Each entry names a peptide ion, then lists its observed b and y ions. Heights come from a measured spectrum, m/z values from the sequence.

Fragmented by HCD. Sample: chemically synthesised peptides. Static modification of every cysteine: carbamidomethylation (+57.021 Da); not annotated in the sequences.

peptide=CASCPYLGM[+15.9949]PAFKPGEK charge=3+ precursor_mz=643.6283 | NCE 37
147.113 Th, 70 [y_1]
232.075 Th, 380 [b_2]
319.107 Th, 310 [b_3]
333.177 Th, 80 [y_3]
430.230 Th, 999 [y_4]
437.245 Th, 130 [y_8++]
479.138 Th, 130 [b_4]
510.763 Th, 20 [y_9++]
539.273 Th, 20 [y_10++]
558.325 Th, 180 [y_5]
576.190 Th, 60 [b_5]
595.816 Th, 20 [y_11++]
705.393 Th, 140 [y_6]
725.874 Th, 40 [y_13++]
739.254 Th, 90 [b_6]
776.430 Th, 80 [y_7]
873.483 Th, 509 [y_8]
909.359 Th, 30 [b_8]
1020.518 Th, 20 [y_9]
1077.540 Th, 70 [y_10]
1190.624 Th, 30 [y_11]

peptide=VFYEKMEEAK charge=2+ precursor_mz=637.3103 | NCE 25
147.113 Th, 140 [y_1]
218.150 Th, 490 [y_2]
247.144 Th, 519 [b_2]
347.193 Th, 70 [y_3]
410.207 Th, 100 [b_3]
476.235 Th, 60 [y_4]
514.242 Th, 979 [y_8++]
539.250 Th, 90 [b_4]
587.776 Th, 859 [y_9++]
607.276 Th, 220 [y_5]
667.345 Th, 20 [b_5]
735.371 Th, 250 [y_6]
798.385 Th, 60 [b_6]
864.413 Th, 330 [y_7]
927.428 Th, 70 [b_7]
1027.476 Th, 999 [y_8]
1056.471 Th, 290 [b_8]
1127.508 Th, 90 [b_9]
1174.545 Th, 90 [y_9]

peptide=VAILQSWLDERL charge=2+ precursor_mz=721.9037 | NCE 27
171.113 Th, 390 [b_2]
284.197 Th, 999 [b_3]
288.203 Th, 100 [y_2]
397.281 Th, 250 [b_4]
417.246 Th, 300 [y_3]
523.767 Th, 80 [y_8++]
525.340 Th, 140 [b_5]
532.273 Th, 310 [y_4]
580.309 Th, 130 [y_9++]
612.372 Th, 50 [b_6]
636.851 Th, 110 [y_10++]
645.357 Th, 310 [y_5]
656.356 Th, 40 [b_11++]
672.370 Th, 20 [y_11++]
798.451 Th, 30 [b_7]
831.436 Th, 350 [y_6]
911.535 Th, 20 [b_8]
918.468 Th, 969 [y_7]
1046.526 Th, 769 [y_8]
1159.611 Th, 559 [y_9]
1272.695 Th, 130 [y_10]
1343.732 Th, 30 [y_11]

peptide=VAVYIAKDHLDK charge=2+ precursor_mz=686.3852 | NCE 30
147.113 Th, 187 [y_1]
171.113 Th, 895 [b_2]
262.140 Th, 375 [y_2]
270.181 Th, 791 [b_3]
375.224 Th, 146 [y_3]
413.725 Th, 42 [y_7++]
433.245 Th, 312 [b_4]
470.267 Th, 125 [y_8++]
499.277 Th, 42 [b_9++]
512.283 Th, 437 [y_4]
546.329 Th, 104 [b_5]
551.798 Th, 562 [y_9++]
601.332 Th, 603 [y_10++]
613.332 Th, 146 [b_11++]
617.366 Th, 62 [b_6]
627.310 Th, 291 [y_5]
636.851 Th, 333 [y_11++]
755.405 Th, 333 [y_6]
826.442 Th, 999 [y_7]
860.488 Th, 146 [b_8]
939.526 Th, 708 [y_8]
997.547 Th, 62 [b_9]
1102.589 Th, 728 [y_9]
1110.631 Th, 104 [b_10]
1201.658 Th, 187 [y_10]
1225.658 Th, 42 [b_11]
1272.695 Th, 21 [y_11]

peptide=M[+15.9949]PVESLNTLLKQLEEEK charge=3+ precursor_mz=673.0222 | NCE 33
147.113 Th, 529 [y_1]
245.095 Th, 450 [b_2]
276.155 Th, 619 [y_2]
344.164 Th, 450 [b_3]
388.195 Th, 50 [y_6++]
405.198 Th, 290 [y_3]
452.243 Th, 270 [y_7++]
473.206 Th, 130 [b_4]
508.785 Th, 140 [y_8++]
534.241 Th, 340 [y_4]
560.238 Th, 90 [b_5]
565.327 Th, 90 [y_9++]
615.851 Th, 190 [y_10++]
647.325 Th, 490 [y_5]
672.872 Th, 410 [y_11++]
685.871 Th, 40 [b_12++]
729.414 Th, 420 [y_12++]
772.930 Th, 789 [y_13++]
775.383 Th, 739 [y_6]
787.365 Th, 180 [b_7]
837.451 Th, 909 [y_14++]
886.986 Th, 539 [y_15++]
888.413 Th, 180 [b_8]
903.478 Th, 999 [y_7]
935.512 Th, 340 [y_16++]
1001.497 Th, 50 [b_9]
1016.562 Th, 829 [y_8]
1114.581 Th, 50 [b_10]
1129.646 Th, 230 [y_9]
1230.694 Th, 160 [y_10]
1344.737 Th, 140 [y_11]
1457.821 Th, 20 [y_12]
1544.853 Th, 40 [y_13]
1673.896 Th, 30 [y_14]

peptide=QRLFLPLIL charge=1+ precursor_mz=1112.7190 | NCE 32
245.186 Th, 131 [y_2]
285.167 Th, 357 [b_2]
398.251 Th, 178 [b_3]
455.323 Th, 690 [y_4]
545.319 Th, 357 [b_4]
568.407 Th, 107 [y_5]
658.404 Th, 916 [b_5]
868.540 Th, 404 [b_7]
981.624 Th, 999 [b_8]

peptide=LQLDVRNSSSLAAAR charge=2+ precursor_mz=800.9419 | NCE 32
175.119 Th, 150 [y_1]
242.150 Th, 130 [b_2]
246.156 Th, 20 [y_2]
317.193 Th, 20 [y_3]
355.234 Th, 10 [b_3]
388.230 Th, 20 [y_4]
470.261 Th, 30 [b_4]
501.314 Th, 10 [y_5]
516.781 Th, 30 [y_10++]
550.788 Th, 20 [b_10++]
566.315 Th, 999 [y_11++]
588.346 Th, 10 [y_6]
623.829 Th, 30 [y_12++]
642.849 Th, 10 [b_12++]
675.378 Th, 30 [y_7]
680.371 Th, 30 [y_13++]
725.430 Th, 30 [b_6]
744.400 Th, 20 [y_14++]
762.410 Th, 50 [y_8]
839.473 Th, 10 [b_7]
876.453 Th, 100 [y_9]
1100.569 Th, 30 [b_10]
1213.654 Th, 20 [b_11]
1284.691 Th, 30 [b_12]
1355.728 Th, 20 [b_13]
1426.765 Th, 50 [b_14]

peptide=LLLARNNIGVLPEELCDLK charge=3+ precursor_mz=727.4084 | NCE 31
147.113 Th, 156 [y_1]
227.175 Th, 182 [b_2]
260.197 Th, 130 [y_2]
398.245 Th, 39 [b_7++]
483.298 Th, 91 [b_9++]
502.242 Th, 467 [y_8++]
532.832 Th, 52 [b_10++]
535.254 Th, 78 [y_4]
558.784 Th, 104 [y_9++]
648.339 Th, 78 [y_5]
777.381 Th, 130 [y_6]
795.484 Th, 117 [b_7]
885.464 Th, 39 [y_15++]
906.424 Th, 156 [y_7]
908.568 Th, 52 [b_8]
920.983 Th, 65 [y_16++]
965.589 Th, 311 [b_9]
977.525 Th, 169 [y_17++]
1003.477 Th, 999 [y_8]
1064.657 Th, 467 [b_10]
1116.561 Th, 117 [y_9]
1177.742 Th, 221 [b_11]
1272.650 Th, 65 [y_11]

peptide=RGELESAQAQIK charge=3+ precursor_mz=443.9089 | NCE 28
147.113 Th, 140 [y_1]
214.130 Th, 20 [b_2]
260.197 Th, 130 [y_2]
293.153 Th, 30 [b_5++]
294.179 Th, 60 [y_5++]
329.698 Th, 50 [y_6++]
336.669 Th, 50 [b_6++]
343.172 Th, 450 [b_3]
372.188 Th, 20 [b_7++]
373.214 Th, 30 [y_7++]
388.255 Th, 100 [y_3]
436.217 Th, 10 [b_8++]
456.257 Th, 999 [b_4]
459.293 Th, 639 [y_4]
471.736 Th, 20 [b_9++]
585.299 Th, 689 [b_5]
587.351 Th, 689 [y_5]
658.388 Th, 270 [y_6]
672.331 Th, 410 [b_6]
743.368 Th, 160 [b_7]
745.420 Th, 430 [y_7]
871.427 Th, 40 [b_8]
874.463 Th, 20 [y_8]
1070.522 Th, 20 [b_10]